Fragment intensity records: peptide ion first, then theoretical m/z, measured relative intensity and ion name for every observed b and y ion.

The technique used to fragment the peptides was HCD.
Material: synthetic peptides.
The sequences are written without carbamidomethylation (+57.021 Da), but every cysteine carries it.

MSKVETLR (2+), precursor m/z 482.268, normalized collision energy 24
347.1747 11 b3
373.2320 89 y6++
389.2507 11 y3
416.7480 78 y7++
446.2432 33 b4
518.2933 56 y4
617.3617 100 y5
745.4567 33 y6
832.4887 44 y7

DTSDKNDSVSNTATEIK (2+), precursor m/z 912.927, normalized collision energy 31
147.1128 56 y1
217.0819 34 b2
260.1969 78 y2
389.2395 28 y3
419.1409 23 b4
490.2871 59 y4
547.2358 8 b5
561.3243 35 y5
632.7680 34 b12++
661.2787 30 b6
662.3719 21 y6
668.2866 7 b13++
703.8597 57 y13++
761.3732 28 y14++
776.3057 34 b7
783.3317 7 b15++
804.8892 24 y15++
855.4130 52 y16++
863.4469 88 y8
962.5153 17 y9
1049.5474 66 y10
1163.4811 10 b11
1164.5742 56 y11
1264.5288 9 b12
1278.6172 100 y12
1335.5659 16 b13
1406.7122 10 y13
1521.7391 8 y14
1565.6561 16 b15

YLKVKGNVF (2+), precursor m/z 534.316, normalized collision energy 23
166.0863 38 y1
265.1547 7 y2
277.1547 39 b2
396.2423 46 y7++
402.2423 2 b7++
405.2496 6 b3
436.2191 3 y4
451.7766 100 b8++
452.7844 18 y8++
504.3181 11 b4
564.3140 13 y5
632.4130 6 b5
663.3824 35 y6
791.4774 80 y7
803.4774 5 b7
902.5458 15 b8
904.5615 6 y8

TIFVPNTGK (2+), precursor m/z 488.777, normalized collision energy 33
147.1128 2 y1
204.1343 2 y2
215.1390 23 b2
258.6425 2 y5++
305.1819 12 y3
362.2074 5 b3
419.2249 5 y4
516.2776 100 y5
615.3461 10 y6
762.4145 22 y7

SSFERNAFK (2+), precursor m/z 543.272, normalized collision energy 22
147.1128 56 y1
175.0713 9 b2
294.1812 25 y2
365.2183 5 y3
396.6854 13 b7++
451.1823 8 b4
456.2403 47 y7++
470.2196 6 b8++
479.2613 5 y4
499.7563 12 y8++
607.2834 4 b5
635.3624 15 y5
721.3264 7 b6
764.4050 9 y6
792.3635 44 b7
939.4319 100 b8

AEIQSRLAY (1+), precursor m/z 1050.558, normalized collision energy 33
182.0812 3 y1
201.0870 35 b2
253.1183 3 y2
314.1711 28 b3
442.2296 21 b4
529.2617 11 b5
609.3355 16 y5
685.3628 69 b6
737.3940 12 y6
798.4468 17 b7
850.4781 100 y7
869.4839 30 b8

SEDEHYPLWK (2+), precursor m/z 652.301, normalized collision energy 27
147.1128 66 y1
217.0819 30 b2
332.1089 26 b3
333.1921 67 y2
422.2292 22 y6++
429.6669 1 b7++
446.2762 9 y3
461.1514 8 b4
486.7505 22 y7++
543.3289 100 y4
544.2640 68 y8++
579.2485 8 b9++
598.2103 58 b5
608.7853 14 y9++
706.3923 61 y5
761.2737 91 b6
843.4512 35 y6
858.3264 10 b7
971.4105 76 b8
1087.5208 28 y8
1157.4899 37 b9

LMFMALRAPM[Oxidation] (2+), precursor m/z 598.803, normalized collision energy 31
166.0532 3 y1
245.1318 64 b2
263.1060 29 y2
334.1431 9 y3
392.2002 26 b3
403.2066 5 y7++
476.7408 7 y8++
490.2442 21 y4
594.2778 3 b5
603.3283 45 y5
674.3654 100 y6
805.4059 61 y7
863.4630 12 b7
934.5001 13 b8
952.4743 89 y8
1083.5148 8 y9

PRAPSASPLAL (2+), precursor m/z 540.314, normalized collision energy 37
132.1019 41 y1
203.1390 33 y2
254.1611 8 b2
334.1797 15 b7++
382.7061 59 b8++
413.2758 7 y4
439.2481 5 b9++
509.2831 7 b5
580.3202 19 b6
667.3522 100 b7
764.4050 3 b8
877.4890 35 b9
948.5261 12 b10

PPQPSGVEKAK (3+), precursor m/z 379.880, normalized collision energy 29
147.1128 18 y1
173.6261 1 y3++
195.1128 7 b2
218.1499 40 y2
287.6816 7 y5++
316.1923 4 y6++
323.1714 100 b3
346.2449 32 y3
359.7083 2 y7++
408.2347 19 y8++
420.2242 8 b4
475.2875 78 y4
507.2562 8 b5
520.7904 4 y10++
564.2776 97 b6
574.3559 14 y5
631.3774 37 y6
663.3461 14 b7
718.4094 18 y7
792.3887 6 b8
815.4622 53 y8

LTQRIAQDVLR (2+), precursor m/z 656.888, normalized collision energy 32
175.1190 63 y1
215.1390 8 b2
288.2030 8 y2
343.1976 18 b3
387.2714 100 y3
407.7427 11 y7++
463.7563 15 b8++
485.7932 9 y8++
499.2987 17 b4
502.2984 16 y4
513.2905 5 b9++
549.8226 6 y9++
569.8326 1 b10++
600.3464 6 y10++
612.3828 5 b5
630.3569 12 y5
683.4199 5 b6
701.3940 30 y6
811.4785 6 b7
814.4781 28 y7
926.5054 96 b8
1025.5739 21 b9
1098.6378 2 y9
1138.6578 24 b10